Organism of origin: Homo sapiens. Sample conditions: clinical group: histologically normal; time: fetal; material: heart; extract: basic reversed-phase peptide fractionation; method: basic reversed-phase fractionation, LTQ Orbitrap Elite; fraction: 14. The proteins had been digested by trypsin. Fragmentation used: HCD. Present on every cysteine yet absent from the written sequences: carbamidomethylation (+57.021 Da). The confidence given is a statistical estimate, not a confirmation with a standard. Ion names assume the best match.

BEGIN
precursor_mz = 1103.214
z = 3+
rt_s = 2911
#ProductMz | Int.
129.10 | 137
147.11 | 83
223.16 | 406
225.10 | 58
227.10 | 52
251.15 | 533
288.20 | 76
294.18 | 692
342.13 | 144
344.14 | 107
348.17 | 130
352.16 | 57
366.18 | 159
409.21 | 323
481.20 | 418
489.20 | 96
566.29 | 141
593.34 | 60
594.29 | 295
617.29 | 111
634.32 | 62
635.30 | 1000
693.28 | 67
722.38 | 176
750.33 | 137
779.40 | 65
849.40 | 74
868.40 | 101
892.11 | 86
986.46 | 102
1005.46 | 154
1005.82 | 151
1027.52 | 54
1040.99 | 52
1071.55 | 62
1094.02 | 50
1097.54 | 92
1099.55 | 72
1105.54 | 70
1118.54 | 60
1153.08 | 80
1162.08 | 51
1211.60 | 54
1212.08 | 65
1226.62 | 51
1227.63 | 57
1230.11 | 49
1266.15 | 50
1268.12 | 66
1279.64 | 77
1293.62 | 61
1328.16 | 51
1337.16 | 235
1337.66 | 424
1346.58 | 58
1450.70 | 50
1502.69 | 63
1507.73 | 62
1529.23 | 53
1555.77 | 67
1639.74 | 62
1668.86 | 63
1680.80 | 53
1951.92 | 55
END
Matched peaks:
147.11 y1
294.18 y2
409.21 y3
635.30 y5
750.33 y6
849.40 y7
986.46 y8
1227.63 y10
1502.69 y12
1639.74 y13
1105.54 y18²⁺
1293.62 y22²⁺
1529.23 y26²⁺
251.15 b2
366.18 b3
481.20 b4
594.29 b5
722.38 b6
779.40 b7
1027.52 b9
1226.62 b11
1555.77 b14
1668.86 b15
1040.99 b18²⁺
1230.11 b21²⁺
1279.64 b22²⁺
1337.16 b23²⁺
1507.73 b26²⁺
129.10 y1-H2O
617.29 y5-H2O
348.17 b3-H2O
1153.08 b20-NH3²⁺
1328.16 b23-H2O²⁺
223.16 a2
566.29 a5
1097.54 precursor-NH3³⁺
227.10 internal PE
342.13 internal DPE
344.14 internal LDD
352.16 internal HVD
489.20 internal PEN[Deamidated]F
1337.66 b23²⁺ isotope
Rank 1: HLDDLKGTFAQLSELHCDKLHVDPEN[Deamidated]FK
Confidence: firm
Mods: deamidation on N26
Molecular formula: C146H223N39O47S
Calculated mass: 3306.5979 Da
Explained intensity: 82%
Cleavages seen: 20 of 27
Neutral mass: 3306.620 Da
Stretches of unproven order: H1-L2, T8-F9, L12-E14, C17-D18, K19-L20, P24-E25